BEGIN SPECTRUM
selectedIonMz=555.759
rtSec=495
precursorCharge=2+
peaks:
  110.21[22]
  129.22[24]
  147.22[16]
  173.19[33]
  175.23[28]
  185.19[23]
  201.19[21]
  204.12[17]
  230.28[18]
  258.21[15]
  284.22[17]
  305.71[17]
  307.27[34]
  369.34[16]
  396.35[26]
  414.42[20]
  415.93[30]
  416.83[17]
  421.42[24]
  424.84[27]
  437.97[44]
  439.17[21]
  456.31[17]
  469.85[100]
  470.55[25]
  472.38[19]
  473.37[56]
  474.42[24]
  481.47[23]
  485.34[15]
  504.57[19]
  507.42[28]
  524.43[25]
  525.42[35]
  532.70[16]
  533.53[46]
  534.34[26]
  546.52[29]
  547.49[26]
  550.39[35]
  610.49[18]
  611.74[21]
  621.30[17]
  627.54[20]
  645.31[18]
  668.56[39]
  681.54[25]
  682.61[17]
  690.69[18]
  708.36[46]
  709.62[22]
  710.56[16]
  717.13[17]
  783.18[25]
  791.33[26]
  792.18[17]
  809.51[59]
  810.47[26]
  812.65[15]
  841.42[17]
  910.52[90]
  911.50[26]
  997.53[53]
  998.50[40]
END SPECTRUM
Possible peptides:
  LSTTSNEAC[+57.0215]K | 0.99
Chemical formula: C43H75N13O19S
Monoisotopic mass: 1109.5023 Da
Explained intensity: 31%
Cleavages seen: 8 of 9
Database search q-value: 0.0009
Order not shown by the fragments: E7-A8
Explained peaks:
| m/z | ion |
|---|---|
| 129.22 | y1-H2O |
| 147.22 | y1 |
| 173.19 | a2 |
| 201.19 | b2 |
| 284.22 | b3-H2O |
| 307.27 | y2 |
| 472.38 | b5-H2O |
| 507.42 | y4 |
| 621.30 | y5 |
| 708.36 | y6 |
| 809.51 | y7 |
| 810.47 | y7 isotope |
| 910.52 | y8 |
| 911.50 | y8 isotope |
| 997.53 | y9 |
| 998.50 | y9 isotope |

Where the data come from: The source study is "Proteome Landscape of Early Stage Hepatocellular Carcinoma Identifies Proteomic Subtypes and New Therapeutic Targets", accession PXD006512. organism=Homo sapiens. Proteins were cut into peptides with trypsin. These are HCD spectra acquired on Orbitrap Fusion. Expect fragment mass errors of up to 0.5 m/z.